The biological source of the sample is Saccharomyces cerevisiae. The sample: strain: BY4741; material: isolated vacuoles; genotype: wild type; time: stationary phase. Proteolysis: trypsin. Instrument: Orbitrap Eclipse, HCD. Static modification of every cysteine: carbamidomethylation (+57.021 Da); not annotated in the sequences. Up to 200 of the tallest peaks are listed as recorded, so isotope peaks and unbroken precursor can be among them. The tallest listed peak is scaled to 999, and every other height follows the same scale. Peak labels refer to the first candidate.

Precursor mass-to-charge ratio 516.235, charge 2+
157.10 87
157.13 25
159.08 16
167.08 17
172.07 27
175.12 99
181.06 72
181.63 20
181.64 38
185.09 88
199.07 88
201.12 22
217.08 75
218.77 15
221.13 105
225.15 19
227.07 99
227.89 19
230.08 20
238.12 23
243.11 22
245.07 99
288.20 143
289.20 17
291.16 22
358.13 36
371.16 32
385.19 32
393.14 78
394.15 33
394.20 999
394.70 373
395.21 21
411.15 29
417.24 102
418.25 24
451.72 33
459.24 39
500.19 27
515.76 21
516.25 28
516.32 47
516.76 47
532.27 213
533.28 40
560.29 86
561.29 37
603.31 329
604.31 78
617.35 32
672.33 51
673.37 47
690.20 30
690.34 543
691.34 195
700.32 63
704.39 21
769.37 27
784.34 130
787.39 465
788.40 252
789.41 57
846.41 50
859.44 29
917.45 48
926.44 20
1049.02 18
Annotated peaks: y_1 175.12, y_2 288.20, y_3 417.24, y_4 532.27, y_5 603.31, y_6 690.34, y_7 787.39, y_7^2+ 394.20, y_8^2+ 451.72, b_2 245.07, b_5 500.19, y_6-18 672.33, y_7-18 769.37, y_7-18^2+ 385.19, b_2-18 227.07, b_4-18 411.15, a_2 217.08, internal PS-28 157.10, internal SA 159.08, internal PS-18 167.08, internal PS 185.09, internal DPSA 371.16, y_2 M+1 289.20, y_7^2+ M+1 394.70, y_7^2+ M+2 395.21, y_4 M+1 533.28, y_5 M+1 604.31, y_6 M+1 691.34, y_7 M+1 788.40, y_7 M+2 789.41
Call: EDPSADELR
Match confidence: 0.99
Alternatives: none
PTMs: none | Chemical formula: C41H66N12O19 | Neutral mass: 1030.455 Da | Order not fixed by the main ion series: none